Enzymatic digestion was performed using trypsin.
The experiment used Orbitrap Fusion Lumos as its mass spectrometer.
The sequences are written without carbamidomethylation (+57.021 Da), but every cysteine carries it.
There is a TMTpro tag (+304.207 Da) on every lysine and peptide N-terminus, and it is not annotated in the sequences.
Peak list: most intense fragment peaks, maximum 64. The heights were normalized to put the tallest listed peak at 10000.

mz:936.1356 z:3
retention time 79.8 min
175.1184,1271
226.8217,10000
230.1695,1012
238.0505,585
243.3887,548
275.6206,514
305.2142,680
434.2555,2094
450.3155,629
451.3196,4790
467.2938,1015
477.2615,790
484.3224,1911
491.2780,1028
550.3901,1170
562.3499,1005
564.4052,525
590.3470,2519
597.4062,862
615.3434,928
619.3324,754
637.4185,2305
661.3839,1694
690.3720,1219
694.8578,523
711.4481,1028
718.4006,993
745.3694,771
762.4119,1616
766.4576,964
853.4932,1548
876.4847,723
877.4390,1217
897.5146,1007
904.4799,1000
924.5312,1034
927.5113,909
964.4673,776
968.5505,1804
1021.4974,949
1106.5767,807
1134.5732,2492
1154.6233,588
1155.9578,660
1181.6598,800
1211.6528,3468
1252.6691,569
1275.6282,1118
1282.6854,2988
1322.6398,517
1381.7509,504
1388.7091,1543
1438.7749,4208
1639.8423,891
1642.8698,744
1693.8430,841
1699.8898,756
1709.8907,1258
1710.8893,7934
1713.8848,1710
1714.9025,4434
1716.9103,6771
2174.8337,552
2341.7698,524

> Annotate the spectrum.
- 451.3196: y1
- 550.3901: y2
- 637.4185: y3
- 766.4576: y4
- 853.4932: y5
- 924.5312: y6
- 615.3434: b2
- 762.4119: b3
- 877.4390: b4
- 964.4673: b5
- 1021.4974: b6
- 1134.5732: b7
- 1106.5767: a7
- 305.2142: cleaved tag

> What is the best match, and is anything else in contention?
{"YFFN[Deamidated]SGISSSDGDSLASESVK": "99%"}

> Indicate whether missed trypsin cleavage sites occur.
No.

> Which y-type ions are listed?
y1, y2, y3, y4, y5 and y6.

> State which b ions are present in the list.
b2, b3, b4, b5, b6 and b7.